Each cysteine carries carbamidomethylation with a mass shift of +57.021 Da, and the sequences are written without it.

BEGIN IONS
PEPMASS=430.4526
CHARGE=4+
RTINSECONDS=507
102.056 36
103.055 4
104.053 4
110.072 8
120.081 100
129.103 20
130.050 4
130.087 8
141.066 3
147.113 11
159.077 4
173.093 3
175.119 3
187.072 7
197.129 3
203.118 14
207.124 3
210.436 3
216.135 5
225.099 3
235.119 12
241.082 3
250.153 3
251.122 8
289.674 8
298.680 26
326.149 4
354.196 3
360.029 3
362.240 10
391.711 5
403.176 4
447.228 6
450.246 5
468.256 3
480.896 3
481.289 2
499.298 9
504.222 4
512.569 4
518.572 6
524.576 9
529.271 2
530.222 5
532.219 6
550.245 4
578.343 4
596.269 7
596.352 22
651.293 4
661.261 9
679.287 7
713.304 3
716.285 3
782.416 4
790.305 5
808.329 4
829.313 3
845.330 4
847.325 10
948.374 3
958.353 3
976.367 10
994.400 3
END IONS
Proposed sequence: FMRDEEEGEPHSKK
Reliability: 99%
Modified residues: none | Molecular formula: C72H111N21O26S | Bonds covered: 11 of 13 | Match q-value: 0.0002 | Neutral mass: 1717.781 Da | Order not shown by the fragments: R3-D4, S12-K13
Interpreted peaks: 120.081 (Imm-F), 102.056 (Imm-E), 298.680 (y5^2), 596.352 (y5), 129.103 (y1-H2O), 235.119 (internal PH), 147.113 (y1), 362.240 (y3), 499.298 (y4), 524.576 (y13^3), 251.122 (a2), 289.674 (y5-H2O^2), 110.072 (Imm-H), 130.087 (y1-NH3), 187.072 (internal EG), 679.287 (b5), 447.228 (y8-H2O^2), 532.219 (internal MRDE), 450.246 (internal PHSK), 216.135 (internal SK), 391.711 (y7^2), 530.222 (internal RDEE), 808.329 (b6), 403.176 (internal MRD), 782.416 (y7), 578.343 (y5-H2O), 159.077 (internal EG-CO), 104.053 (Imm-M), 651.293 (a5), 550.245 (b4), 225.099 (internal HS), 207.124 (internal PH-CO), 480.896 (y12^3), 250.153 (y4^2), 994.400 (b8), 354.196 (y6-H2O^2), 481.289 (y4-H2O)

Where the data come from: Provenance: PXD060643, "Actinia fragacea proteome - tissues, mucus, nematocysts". Species of origin: Actinia fragacea. The sample: extract: SDT buffer protein extract, trypsin digest. The digest was prepared with trypsin. Spectra were acquired by HCD fragmentation; the instrument was Q Exactive HF.